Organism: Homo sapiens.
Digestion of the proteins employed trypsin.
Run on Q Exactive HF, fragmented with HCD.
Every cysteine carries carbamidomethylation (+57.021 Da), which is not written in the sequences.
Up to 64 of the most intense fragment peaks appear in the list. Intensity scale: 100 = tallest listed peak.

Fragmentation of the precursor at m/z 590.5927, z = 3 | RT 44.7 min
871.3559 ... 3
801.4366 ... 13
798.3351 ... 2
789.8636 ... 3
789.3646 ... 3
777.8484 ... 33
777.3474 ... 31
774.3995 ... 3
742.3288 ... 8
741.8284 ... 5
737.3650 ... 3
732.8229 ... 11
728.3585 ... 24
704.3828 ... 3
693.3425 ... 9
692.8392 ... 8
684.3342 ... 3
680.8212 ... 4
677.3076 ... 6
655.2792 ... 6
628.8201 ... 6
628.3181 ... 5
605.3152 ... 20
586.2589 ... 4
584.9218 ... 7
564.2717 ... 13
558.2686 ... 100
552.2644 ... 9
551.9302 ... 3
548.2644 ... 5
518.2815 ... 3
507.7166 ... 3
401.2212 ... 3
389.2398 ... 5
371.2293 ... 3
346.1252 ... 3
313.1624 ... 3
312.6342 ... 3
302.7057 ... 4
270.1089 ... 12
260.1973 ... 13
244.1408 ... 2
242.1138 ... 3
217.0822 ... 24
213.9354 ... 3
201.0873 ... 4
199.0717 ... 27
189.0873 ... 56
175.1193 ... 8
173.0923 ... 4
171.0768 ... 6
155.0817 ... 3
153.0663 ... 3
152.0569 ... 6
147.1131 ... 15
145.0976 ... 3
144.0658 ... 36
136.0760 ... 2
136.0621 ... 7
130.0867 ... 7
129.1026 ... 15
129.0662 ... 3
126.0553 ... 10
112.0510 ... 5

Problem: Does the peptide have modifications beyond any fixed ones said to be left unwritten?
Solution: Yes - phosphorylation on S8.

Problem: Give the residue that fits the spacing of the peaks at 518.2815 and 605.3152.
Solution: The residue matching the gap of 87.0337 is serine (S), residue mass 87.0320.

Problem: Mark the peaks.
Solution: 129.1026 is y1-H2O, 130.0867 is y1-NH3, 145.0976 is internal-TA-CO, 147.1131 is y1, 155.0817 is internal-TA-H2O, 173.0923 is internal-TA, 189.0873 is a2, 199.0717 is b2-H2O, 201.0873 is internal-AE, 217.0822 is b2, 260.1973 is y2, 270.1089 is b3-H2O, 346.1252 is internal-SEE, 371.2293 is y3-H2O, 389.2398 is y3, 401.2212 is y7²⁺, 518.2815 is y4, 584.9218 is parent-NH3³⁺, 605.3152 is y5, 628.3181 is y11-H3PO4²⁺, 628.8201 is y11-H3PO4²⁺ isotope, 677.3076 is y11²⁺, 692.8392 is y12-H3PO4²⁺, 693.3425 is y12-H3PO4²⁺ isotope, 704.3828 is y6, 728.3585 is y13-H3PO4²⁺, 732.8229 is y12-H2O²⁺, 741.8284 is y12²⁺, 777.3474 is y13²⁺, 777.8484 is y13²⁺ isotope, 801.4366 is y7, 871.3559 is b8-H3PO4

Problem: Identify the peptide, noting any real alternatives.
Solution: DTAENRDS[Phospho]PVSEEIK
Reliability: 0.99